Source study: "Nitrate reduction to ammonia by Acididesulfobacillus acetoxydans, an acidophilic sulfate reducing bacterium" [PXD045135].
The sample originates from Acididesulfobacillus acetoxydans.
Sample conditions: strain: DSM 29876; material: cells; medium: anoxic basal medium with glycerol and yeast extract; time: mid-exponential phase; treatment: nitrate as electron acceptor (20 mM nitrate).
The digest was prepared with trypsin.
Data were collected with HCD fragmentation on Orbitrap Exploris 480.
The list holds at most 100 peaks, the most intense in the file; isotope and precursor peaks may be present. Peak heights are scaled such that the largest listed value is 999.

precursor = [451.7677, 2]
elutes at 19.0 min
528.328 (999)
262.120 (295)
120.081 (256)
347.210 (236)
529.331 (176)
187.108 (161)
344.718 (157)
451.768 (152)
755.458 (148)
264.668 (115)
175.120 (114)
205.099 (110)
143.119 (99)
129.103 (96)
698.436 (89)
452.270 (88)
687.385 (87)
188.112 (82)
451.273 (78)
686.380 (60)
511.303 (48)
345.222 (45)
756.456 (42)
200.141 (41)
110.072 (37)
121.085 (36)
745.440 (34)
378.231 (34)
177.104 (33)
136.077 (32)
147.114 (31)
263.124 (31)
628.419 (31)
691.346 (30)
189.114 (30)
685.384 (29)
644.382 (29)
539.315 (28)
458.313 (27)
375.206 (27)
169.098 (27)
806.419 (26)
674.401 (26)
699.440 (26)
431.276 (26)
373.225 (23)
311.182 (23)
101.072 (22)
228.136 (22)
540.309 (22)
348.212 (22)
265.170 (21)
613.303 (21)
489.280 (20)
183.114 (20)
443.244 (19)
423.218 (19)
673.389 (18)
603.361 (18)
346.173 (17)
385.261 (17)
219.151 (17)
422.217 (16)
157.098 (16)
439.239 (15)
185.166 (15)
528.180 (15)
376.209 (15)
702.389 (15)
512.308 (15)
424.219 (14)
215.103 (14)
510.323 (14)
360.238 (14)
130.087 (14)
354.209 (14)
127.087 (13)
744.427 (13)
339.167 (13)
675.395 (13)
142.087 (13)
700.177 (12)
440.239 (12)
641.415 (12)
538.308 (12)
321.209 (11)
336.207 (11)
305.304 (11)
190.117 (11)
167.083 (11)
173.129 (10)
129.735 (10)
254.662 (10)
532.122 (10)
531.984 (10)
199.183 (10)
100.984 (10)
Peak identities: 175.120 y1, 360.238 y3, 431.276 y4, 528.328 y5, 264.668 y5 2+, 641.415 y6, 321.209 y6 2+, 698.436 y7, 755.458 y8, 378.231 y8 2+, 205.099 b2, 262.120 b3, 375.206 b4, 511.303 y5-NH3, 177.104 a2, 347.210 a4, 451.768 prec 2+, 169.098 int PA, 228.136 int GGI, 120.081 F immonium, 121.085 F immonium isotope, 263.124 b3 isotope, 265.170 y5 2+ isotope, 348.212 a4 isotope, 376.209 b4 isotope, 452.270 prec 2+ isotope, 512.308 y5-NH3 isotope, 529.331 y5 isotope, 699.440 y7 isotope, 756.456 y8 isotope
Assignment: FGGIPAGKR
ID confidence: very high
Mods: none; Monoisotopic mass: 901.5134 Da; Error: +8.3 ppm; From protein: CO-methylating acetyl-CoA synthase (DEACI_1304, A0A8S0WGF2); Species: Acididesulfobacillus acetoxydans; Neutral mass: 901.521 Da; Residues whose order the peaks leave open: G7-K8